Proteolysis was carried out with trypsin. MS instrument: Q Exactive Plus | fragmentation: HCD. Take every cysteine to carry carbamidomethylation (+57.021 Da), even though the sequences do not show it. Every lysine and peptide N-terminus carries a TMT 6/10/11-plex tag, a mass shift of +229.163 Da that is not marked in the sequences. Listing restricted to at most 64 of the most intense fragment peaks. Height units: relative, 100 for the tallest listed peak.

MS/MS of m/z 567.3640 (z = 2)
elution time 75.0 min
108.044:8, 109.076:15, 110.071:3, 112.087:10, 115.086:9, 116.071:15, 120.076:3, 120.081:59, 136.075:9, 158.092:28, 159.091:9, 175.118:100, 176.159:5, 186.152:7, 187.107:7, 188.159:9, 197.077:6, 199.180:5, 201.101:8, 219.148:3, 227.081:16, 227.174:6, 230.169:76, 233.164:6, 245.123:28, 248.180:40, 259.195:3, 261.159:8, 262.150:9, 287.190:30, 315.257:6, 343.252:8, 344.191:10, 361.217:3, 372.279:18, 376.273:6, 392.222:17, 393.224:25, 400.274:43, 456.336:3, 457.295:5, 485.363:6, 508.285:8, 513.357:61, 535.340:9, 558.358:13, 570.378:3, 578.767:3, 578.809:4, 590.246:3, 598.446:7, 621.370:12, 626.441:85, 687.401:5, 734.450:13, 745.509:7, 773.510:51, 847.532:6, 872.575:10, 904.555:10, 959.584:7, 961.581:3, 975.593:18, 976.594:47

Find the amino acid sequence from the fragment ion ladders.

From precursor m/z 567.3640 and charge 2+, the neutral mass comes to 1132.713 Da.

y ladder from the C-terminus, baseline water + proton = 19.018:
y1 175.118: +156.100 = R
y2 262.150: +87.032 = S
y3 361.217: +99.067 = V
y4 508.285: +147.068 = F
y5 621.370: +113.085 = L/I
y6 734.450: +113.080 = L/I
y7 847.532: +113.082 = L/I
Remainder from the last y ion to MH+: 286.19 = G with the terminal +229.16

The b ions, taken from the N-terminus, build up from a proton (1.007):
b1 287.190: +286.183 = G with the terminal +229.16
b2 400.274: +113.084 = L/I
b3 513.357: +113.083 = L/I
b4 626.441: +113.084 = L/I
b5 773.510: +147.069 = F
b6 872.575: +99.065 = V
Taking water and the last b ion from MH+ leaves 243.14 = a gap, perhaps R + S

Assigned peptide GIILFVSR, theoretical mass 1132.717 Da. Caveat: nothing in these steps tells L from I.

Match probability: 0.95
Other candidates: GLLLFVSR - 0.05
Fragment ions (first sequence): 112.087 immonium R-NH3, 120.081 immonium F, 158.092 y1-NH3, 175.118 y1, 187.107 int VS, 199.180 int II-CO, 227.174 int II, 230.169 intact tag, 233.164 int LF-CO, 245.123 y2-NH3, 259.195 a1, 261.159 int LF, 262.150 y2, 287.190 b1, 344.191 y3-NH3, 361.217 y3, 372.279 a2, 400.274 b2, 485.363 a3, 508.285 y4, 513.357 b3, 558.358 precursor-H2O²⁺, 598.446 a4, 621.370 y5, 626.441 b4, 734.450 y6, 745.509 a5, 773.510 b5, 847.532 y7, 872.575 b6